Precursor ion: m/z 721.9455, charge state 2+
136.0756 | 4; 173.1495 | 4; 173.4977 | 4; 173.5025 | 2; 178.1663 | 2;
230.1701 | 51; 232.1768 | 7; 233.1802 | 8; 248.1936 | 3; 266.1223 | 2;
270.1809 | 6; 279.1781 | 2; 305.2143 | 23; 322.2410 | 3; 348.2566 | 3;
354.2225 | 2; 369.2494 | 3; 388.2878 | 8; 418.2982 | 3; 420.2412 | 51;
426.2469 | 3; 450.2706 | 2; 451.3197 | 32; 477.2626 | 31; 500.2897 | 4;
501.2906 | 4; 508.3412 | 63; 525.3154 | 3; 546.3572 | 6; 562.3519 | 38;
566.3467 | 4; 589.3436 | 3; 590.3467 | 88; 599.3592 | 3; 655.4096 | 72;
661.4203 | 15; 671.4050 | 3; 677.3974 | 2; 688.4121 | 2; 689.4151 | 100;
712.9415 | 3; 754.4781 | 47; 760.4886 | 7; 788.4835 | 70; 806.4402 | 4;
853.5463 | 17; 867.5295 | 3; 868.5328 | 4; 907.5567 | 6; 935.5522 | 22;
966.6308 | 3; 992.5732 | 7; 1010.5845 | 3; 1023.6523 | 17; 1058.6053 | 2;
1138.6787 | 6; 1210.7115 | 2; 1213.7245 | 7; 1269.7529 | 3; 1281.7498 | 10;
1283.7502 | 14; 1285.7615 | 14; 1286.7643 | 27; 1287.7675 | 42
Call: (+304.21)-DGLVVFGK(+304.21)
How sure: 0.99
Chemical formula: C55[13C]14H113N11[15N]4O17
Mass error: -1.8 ppm
Share of listed intensity explained: 72%
Backbone bonds with an ion: 7 of 7
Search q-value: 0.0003
Species: Rattus norvegicus
Measured neutral mass: 1441.876 Da
Order not fixed by the main ion series: none
Fragment matches: 270.1809 = internal GLV, 305.2143 = tag ion, 369.2494 = internal GLVV, 420.2412 = b1, 451.3197 = y1, 477.2626 = b2, 508.3412 = y2, 562.3519 = a3, 590.3467 = b3, 655.4096 = y3, 661.4203 = a4, 671.4050 = b4-H2O, 689.4151 = b4, 712.9415 = prec-H2O²⁺, 754.4781 = y4, 760.4886 = a5, 788.4835 = b5, 853.5463 = y5, 907.5567 = a6, 935.5522 = b6, 966.6308 = y6, 992.5732 = b7, 1023.6523 = y7

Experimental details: Derived from Rattus norvegicus. Recorded for this sample: material: whole brain. The proteins had been digested by trypsin. MS instrument: Orbitrap Fusion | fragmentation: HCD.